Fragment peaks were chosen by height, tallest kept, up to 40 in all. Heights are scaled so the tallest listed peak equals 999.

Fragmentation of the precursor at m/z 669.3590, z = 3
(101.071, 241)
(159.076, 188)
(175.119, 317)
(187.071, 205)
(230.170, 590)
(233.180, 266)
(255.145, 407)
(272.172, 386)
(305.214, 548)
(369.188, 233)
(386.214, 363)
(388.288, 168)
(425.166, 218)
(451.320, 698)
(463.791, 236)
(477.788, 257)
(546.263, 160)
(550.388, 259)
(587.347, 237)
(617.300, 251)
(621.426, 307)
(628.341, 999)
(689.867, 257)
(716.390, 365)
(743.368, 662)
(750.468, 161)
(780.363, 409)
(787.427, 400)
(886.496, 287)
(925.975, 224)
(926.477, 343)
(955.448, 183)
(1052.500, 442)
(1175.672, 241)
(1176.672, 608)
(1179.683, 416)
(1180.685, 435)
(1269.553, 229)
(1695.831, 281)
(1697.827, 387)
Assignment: [TMTpro]-K[TMTpro]GC[Carbamidomethyl]PPDDIENPR (confidence 0.99)
PTMs: a TMTpro tag on the N-terminus, a TMTpro tag on K1 and carbamidomethylation on C3
Calculated mass: 2005.0548 Da
Intensity explained: 40%
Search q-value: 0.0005
Organism: Homo sapiens
Neutral mass: 2005.055 Da
Stretches of unproven order: G2-C3, P5-D6, I8-E9
Peak annotations:
175.119 → y1
255.145 → y2-NH3
272.172 → y2
305.214 → whole tag
369.188 → y3-NH3
386.214 → y3
425.166 → int. PPDD
477.788 → b3++
628.341 → y5
689.867 → b7++
743.368 → y6
955.448 → y8
1052.500 → y9
1269.553 → y11

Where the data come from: The sample derives from Homo sapiens. The sample: strain: PC3; fraction: 8. Enzymatic digestion was performed using trypsin. Peptides were fragmented with HCD and the spectra were recorded on Q Exactive.